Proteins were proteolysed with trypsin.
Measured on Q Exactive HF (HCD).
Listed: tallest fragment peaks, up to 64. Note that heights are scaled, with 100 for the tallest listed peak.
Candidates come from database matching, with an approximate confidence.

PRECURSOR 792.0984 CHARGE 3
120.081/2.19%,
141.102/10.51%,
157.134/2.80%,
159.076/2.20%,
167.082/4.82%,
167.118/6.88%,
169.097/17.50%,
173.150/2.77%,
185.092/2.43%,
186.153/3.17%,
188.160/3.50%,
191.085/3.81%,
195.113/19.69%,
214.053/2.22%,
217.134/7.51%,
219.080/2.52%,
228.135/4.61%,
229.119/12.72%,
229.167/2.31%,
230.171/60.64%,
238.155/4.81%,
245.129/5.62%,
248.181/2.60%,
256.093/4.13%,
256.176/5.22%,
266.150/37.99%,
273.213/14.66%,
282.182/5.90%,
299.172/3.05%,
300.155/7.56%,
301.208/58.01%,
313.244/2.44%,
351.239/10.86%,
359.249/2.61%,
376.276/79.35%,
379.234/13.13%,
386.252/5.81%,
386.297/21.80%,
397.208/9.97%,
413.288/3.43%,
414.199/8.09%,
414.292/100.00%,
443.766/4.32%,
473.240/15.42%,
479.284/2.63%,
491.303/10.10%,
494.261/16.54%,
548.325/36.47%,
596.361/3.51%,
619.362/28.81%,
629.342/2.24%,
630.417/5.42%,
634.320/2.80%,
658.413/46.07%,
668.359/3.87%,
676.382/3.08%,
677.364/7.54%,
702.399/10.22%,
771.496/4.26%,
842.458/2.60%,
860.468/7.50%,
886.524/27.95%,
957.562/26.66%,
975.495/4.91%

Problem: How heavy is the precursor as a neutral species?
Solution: First m/z − 1.00728, then × 3: 2373.273 Da.

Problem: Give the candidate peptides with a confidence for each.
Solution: (+229.16)-AIPFLDAPPALDGTM(+15.99)AGDK(+229.16) (0.99)

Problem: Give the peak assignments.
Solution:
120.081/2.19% imm. F,
141.102/10.51% int. AP-CO,
157.134/2.80% ?,
159.076/2.20% int. GT,
167.082/4.82% ?,
167.118/6.88% int. PP-CO,
169.097/17.50% int. AP,
173.150/2.77% ?,
185.092/2.43% ?,
186.153/3.17% ?,
188.160/3.50% ?,
191.085/3.81% int. M(+15.99)A-CO,
195.113/19.69% int. PP,
214.053/2.22% ?,
217.134/7.51% int. PF-CO,
219.080/2.52% int. M(+15.99)A,
228.135/4.61% ?,
229.119/12.72% int. LD,
229.167/2.31% ?,
230.171/60.64% whole tag,
238.155/4.81% ?,
245.129/5.62% int. PF,
248.181/2.60% ?,
256.093/4.13% ?,
256.176/5.22% ?,
266.150/37.99% y3-NH3++,
273.213/14.66% a1,
282.182/5.90% int. PAL,
299.172/3.05% ?,
300.155/7.56% int. LDA,
301.208/58.01% b1,
313.244/2.44% ?,
351.239/10.86% ?,
359.249/2.61% y1-NH3,
376.276/79.35% y1,
379.234/13.13% int. PPAL,
386.252/5.81% ?,
386.297/21.80% a2,
397.208/9.97% int. LDAP,
413.288/3.43% ?,
414.199/8.09% ?,
414.292/100.00% b2,
443.766/4.32% ?,
473.240/15.42% int. PFLD,
479.284/2.63% ?,
491.303/10.10% y2,
494.261/16.54% int. PPALD,
548.325/36.47% y3,
596.361/3.51% ?,
619.362/28.81% y4,
629.342/2.24% ?,
630.417/5.42% a4,
634.320/2.80% ?,
658.413/46.07% b4,
668.359/3.87% ?,
676.382/3.08% ?,
677.364/7.54% ?,
702.399/10.22% y5-CH4SO,
771.496/4.26% b5,
842.458/2.60% ?,
860.468/7.50% y7-CH4SO,
886.524/27.95% b6,
957.562/26.66% b7,
975.495/4.91% y8-CH4SO

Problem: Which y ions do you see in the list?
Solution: y1, y2, y3 and y4.